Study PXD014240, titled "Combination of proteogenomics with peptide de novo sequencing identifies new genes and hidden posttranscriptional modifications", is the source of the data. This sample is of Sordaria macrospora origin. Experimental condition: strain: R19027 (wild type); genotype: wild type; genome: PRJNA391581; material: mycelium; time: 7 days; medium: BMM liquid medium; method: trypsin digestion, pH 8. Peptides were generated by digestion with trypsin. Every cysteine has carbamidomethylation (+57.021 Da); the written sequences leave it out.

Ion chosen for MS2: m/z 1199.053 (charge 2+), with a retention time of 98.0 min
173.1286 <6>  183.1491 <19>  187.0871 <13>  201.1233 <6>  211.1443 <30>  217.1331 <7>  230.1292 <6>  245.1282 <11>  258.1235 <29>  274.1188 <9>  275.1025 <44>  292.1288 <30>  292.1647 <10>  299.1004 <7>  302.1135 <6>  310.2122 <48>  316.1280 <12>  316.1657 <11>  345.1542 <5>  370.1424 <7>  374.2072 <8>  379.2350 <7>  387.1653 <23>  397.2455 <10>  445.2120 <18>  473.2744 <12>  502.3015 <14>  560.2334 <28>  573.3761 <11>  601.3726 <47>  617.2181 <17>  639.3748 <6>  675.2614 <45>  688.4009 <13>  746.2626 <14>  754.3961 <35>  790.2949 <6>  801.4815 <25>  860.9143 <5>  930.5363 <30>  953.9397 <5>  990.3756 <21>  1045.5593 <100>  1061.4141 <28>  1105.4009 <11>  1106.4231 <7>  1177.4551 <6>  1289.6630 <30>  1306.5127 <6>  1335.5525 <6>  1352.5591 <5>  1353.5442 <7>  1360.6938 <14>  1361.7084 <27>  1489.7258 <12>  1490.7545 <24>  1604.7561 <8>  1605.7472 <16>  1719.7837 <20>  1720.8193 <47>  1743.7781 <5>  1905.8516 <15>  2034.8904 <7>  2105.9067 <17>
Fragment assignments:
274.1188	y2-H2O
292.1288	y2
292.1647	b2
310.2122	int. PIV
316.1657	int. PFA
345.1542	y3-H2O
374.2072	int. YPI
387.1653	int. WEA
397.2455	int. PIVS
473.2744	int. YPIV
502.3015	b4
560.2334	int. PFAED
573.3761	a5
601.3726	b5
675.2614	int. PFAEDD
688.4009	b6
801.4815	b7
930.5363	b8
1045.5593	b9
1289.6630	b11
1352.5591	y11
1360.6938	b12
1604.7561	b14
1719.7837	b15
2105.9067	y18
Assignment: KYPIVSIEDPFAEDDWEAWS 99%
PTMs: none
Calculated monoisotopic mass: 2396.0849 Da
Matched intensity: 51%
Backbone bonds with an ion: 12 of 19
Protein: Enolase (SMACR_00379, A0A8S8ZQ61)
Taxon: Sordaria macrospora
Cleavage: one end was not made by the enzyme